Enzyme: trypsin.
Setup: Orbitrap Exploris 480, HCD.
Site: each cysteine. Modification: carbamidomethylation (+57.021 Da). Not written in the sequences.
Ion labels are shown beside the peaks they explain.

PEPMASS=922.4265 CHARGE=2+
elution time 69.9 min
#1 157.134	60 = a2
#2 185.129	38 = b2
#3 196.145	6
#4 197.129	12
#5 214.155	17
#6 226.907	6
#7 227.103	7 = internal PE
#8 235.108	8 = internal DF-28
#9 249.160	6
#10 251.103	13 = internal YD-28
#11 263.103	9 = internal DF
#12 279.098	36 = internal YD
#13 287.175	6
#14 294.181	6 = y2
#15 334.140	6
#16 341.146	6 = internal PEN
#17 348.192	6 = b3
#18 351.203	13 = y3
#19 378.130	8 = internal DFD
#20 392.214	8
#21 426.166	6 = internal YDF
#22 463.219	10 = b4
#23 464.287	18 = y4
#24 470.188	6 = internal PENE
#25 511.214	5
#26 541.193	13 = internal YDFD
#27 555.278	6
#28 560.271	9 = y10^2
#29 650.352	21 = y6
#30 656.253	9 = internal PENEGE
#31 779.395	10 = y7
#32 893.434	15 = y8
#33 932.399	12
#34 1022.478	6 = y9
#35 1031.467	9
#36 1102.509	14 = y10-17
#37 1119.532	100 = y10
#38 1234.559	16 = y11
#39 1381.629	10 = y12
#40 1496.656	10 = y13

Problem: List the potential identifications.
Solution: ALYDFDPENEGELGFK
Confidence in the match: 99%